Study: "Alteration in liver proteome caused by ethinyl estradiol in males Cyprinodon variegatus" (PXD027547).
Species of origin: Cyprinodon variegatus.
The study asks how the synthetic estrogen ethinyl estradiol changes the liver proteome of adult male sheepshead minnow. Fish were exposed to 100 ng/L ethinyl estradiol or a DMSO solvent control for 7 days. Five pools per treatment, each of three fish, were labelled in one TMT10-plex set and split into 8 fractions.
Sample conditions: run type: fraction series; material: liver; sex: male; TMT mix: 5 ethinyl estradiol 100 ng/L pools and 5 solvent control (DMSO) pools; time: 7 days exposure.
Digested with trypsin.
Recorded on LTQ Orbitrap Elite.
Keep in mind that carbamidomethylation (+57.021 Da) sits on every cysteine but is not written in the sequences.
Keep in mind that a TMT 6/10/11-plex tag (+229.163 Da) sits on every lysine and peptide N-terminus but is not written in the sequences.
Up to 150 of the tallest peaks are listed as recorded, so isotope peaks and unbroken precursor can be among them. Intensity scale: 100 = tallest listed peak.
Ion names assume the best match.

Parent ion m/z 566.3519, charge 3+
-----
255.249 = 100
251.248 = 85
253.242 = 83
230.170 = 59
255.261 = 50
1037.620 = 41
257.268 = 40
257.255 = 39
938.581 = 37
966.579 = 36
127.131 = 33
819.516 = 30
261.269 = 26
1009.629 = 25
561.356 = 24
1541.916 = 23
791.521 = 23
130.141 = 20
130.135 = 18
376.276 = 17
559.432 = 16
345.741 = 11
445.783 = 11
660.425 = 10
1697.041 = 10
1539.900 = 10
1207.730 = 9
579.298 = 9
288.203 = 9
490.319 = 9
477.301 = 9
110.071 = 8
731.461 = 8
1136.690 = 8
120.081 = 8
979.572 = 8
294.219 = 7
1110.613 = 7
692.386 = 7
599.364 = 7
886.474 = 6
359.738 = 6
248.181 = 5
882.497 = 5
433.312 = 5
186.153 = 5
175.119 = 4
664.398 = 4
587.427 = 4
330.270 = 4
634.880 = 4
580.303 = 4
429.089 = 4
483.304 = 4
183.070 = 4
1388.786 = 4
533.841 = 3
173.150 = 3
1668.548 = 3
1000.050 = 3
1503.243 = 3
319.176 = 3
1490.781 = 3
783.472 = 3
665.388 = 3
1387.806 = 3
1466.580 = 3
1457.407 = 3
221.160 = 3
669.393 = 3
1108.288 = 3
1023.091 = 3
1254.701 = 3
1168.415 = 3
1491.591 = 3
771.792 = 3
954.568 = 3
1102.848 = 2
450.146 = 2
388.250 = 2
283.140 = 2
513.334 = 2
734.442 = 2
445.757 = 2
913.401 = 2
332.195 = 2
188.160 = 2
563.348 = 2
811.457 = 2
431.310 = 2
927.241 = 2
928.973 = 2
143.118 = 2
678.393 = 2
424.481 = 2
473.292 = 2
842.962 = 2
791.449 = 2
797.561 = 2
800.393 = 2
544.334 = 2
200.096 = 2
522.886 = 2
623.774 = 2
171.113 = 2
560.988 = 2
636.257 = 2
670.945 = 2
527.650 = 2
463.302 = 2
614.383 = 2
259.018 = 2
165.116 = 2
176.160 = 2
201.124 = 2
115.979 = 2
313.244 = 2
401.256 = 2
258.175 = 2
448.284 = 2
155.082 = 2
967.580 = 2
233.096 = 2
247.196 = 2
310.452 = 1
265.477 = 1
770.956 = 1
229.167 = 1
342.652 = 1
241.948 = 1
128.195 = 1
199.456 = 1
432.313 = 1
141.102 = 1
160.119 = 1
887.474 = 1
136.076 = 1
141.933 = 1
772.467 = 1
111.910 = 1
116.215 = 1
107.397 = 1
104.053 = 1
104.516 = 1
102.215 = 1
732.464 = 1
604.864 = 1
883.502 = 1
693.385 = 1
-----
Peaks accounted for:
376.28	y1
490.32	y2
561.36	y3
660.43	y4
731.46	y5
979.57	y7
1110.61	y8
587.43	b1
294.22	b1²⁺
359.74	b2²⁺
819.52	b3
966.58	b4
1037.62	b5
1136.69	b6
1207.73	b7
473.29	y2-NH3
544.33	y3-NH3
401.26	b3-H2O²⁺
559.43	a1
791.52	a3
1009.63	a5
1697.04	prec
104.05	imm. M
120.08	imm. F
230.17	whole tag
127.13	tag reporter
130.14	tag reporter
130.14	tag reporter
732.46	y5+i
967.58	b4+i
Best candidate: KMTFAVANK
Assignment confidence: 99%
Elemental formula: C69[13C]12H136N15[15N]3O18S | Calculated mass: 1696.0314 Da | Precursor error: +1.4 ppm | Observed mass: 1696.034 Da | Order not shown by the fragments: none